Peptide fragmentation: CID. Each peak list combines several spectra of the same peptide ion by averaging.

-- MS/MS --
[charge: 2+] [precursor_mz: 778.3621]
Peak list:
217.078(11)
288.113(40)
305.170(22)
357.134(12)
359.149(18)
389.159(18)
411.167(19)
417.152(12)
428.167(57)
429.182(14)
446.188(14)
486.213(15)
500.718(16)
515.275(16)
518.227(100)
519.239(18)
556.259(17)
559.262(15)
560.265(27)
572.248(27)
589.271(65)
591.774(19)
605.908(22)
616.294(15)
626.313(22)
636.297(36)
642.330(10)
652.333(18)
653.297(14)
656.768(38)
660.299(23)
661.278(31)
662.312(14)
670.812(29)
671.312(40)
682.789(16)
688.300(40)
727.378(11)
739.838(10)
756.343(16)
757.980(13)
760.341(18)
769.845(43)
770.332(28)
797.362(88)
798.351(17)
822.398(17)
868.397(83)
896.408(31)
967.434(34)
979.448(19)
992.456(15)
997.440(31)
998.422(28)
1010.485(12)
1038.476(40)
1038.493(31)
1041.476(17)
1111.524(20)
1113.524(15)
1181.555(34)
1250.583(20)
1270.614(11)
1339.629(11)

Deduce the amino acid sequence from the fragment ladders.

The 2+ precursor ion, m/z 778.3621, has neutral mass 1554.710 Da.

Take water plus a proton (19.018) as the start and read the y series from the C-terminus:
y? 518.227: +499.209 = residues left unassigned
y? 589.271: +71.044 = A
y? 660.299: +71.028 = A
y? 797.362: +137.063 = H
y? 868.397: +71.035 = A
y? 997.440: +129.043 = E
y? 1181.555: +184.115 = a gap (could be A + L/I, in either order)
y? 1339.629: +158.074 = a gap (could be A + S, or G + T, in either order)
What is left from the last y ion to MH+: 216.09 = a gap (could be C + L/I, or D + T, or E + S, in either order)

b ions in order from the N-terminus, measured from a proton (1.007):
b2 217.078: +216.071 = a gap (could be D + T, or E + S, in either order)
b3 288.113: +71.035 = A
b5 446.188: +158.075 = a gap (could be A + S, or G + T, in either order)
b6 559.262: +113.074 = L/I
b7 688.300: +129.038 = E
b9 896.408: +208.108 = a gap (could be A + H, in either order)
b10 967.434: +71.026 = A

Given the precursor mass, the b ion at 288.113 and the y ion at 1181.555 break bonds that are 87.06 apart: S
Given the precursor mass, the b ion at 446.188 and the y ion at 1181.555 break bonds that are 71.02 apart: A

Sequence with mass gaps: [gap 216.071]ASALEAHAA[gap 499.209]. Any L could be I.

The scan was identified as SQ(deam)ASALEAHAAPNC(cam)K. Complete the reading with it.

SQ(deam) accounts for the 216.071 gap (calc. 216.075).
PNC(cam)K accounts for the 499.209 gap (calc. 499.221).
Peptide mass: 1554.710 Da (calculated).

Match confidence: 99%
Identified fragments:
y4	518.23
y7	797.36
y8	868.40
y5	589.27
b5-H2O	428.17
p-NH3++	769.85
b3	288.11
b7	688.30
b10	967.43
y11	1181.56
y9	997.44
b9	896.41
b11	1038.49
y5-NH3	572.25
y6	660.30
y12-H2O	1250.58
y9-H2O	979.45
internal Q(deam)ASA	359.15
y4 M+1	519.24
b6	559.26
b13-H2O++	616.29
b5	446.19
a11	1010.49
b4-H2O	357.13
y13	1339.63
b2	217.08